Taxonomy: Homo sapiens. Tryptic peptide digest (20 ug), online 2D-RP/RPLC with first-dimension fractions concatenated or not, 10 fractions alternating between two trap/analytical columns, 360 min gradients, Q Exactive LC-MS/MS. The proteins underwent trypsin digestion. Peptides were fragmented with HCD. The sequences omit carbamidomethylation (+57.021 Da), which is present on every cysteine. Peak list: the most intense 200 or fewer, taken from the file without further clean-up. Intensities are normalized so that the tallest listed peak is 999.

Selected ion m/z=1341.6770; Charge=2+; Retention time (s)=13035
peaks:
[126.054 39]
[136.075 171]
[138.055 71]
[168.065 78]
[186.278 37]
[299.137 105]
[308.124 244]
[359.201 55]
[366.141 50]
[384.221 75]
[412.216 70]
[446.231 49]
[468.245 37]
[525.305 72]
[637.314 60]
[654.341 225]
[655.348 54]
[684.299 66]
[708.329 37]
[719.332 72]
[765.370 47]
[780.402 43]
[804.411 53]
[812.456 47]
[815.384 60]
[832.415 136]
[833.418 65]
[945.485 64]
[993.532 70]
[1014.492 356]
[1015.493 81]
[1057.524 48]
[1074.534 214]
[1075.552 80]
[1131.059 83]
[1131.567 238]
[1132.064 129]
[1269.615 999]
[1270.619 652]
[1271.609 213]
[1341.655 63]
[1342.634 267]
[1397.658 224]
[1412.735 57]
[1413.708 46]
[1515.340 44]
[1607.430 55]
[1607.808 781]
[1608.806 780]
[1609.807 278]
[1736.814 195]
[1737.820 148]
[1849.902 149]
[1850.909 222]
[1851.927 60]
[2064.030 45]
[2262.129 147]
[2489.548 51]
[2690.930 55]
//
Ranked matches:
  SGYIPSNILEPLQPGTPGTQGQSPSR via the M+1 peak | probable
Modified residues: none
Explained intensity: 74%
Taxon: Homo sapiens
Observed mass: 2681.339 Da (M+1 peak)
Order taken from the database: S1-Y3, P5-N7, P11-L12, P14-T16, P17-Q22, P24-R26
Marked peaks: Imm-Y at 136.075, b3+ at 308.124, y3+ at 359.201, internal-IPSN at 412.216, y4+ at 446.231, internal-EPLQ at 468.245, internal-PSNILE at 654.341, internal-PSNILE 13C at 655.348, b7+ at 719.332, y16++ at 804.411, b8-NH3+ at 815.384, b8+ at 832.415, b8+ 13C at 833.418, b9+ at 945.485, y10+ at 1014.492, y10+ 13C at 1015.493, b10-NH3+ at 1057.524, b10+ at 1074.534, y22++ at 1131.059, y22++ 13C at 1131.567, y22++ 13C2 at 1132.064, y13+ at 1269.615, y13+ 13C at 1270.619, y14+ at 1397.658, b13+ at 1412.735, y16+ at 1607.808, y16+ 13C at 1608.806, y16+ 13C2 at 1609.807, y18+ at 1849.902, y18+ 13C at 1850.909, y18+ 13C2 at 1851.927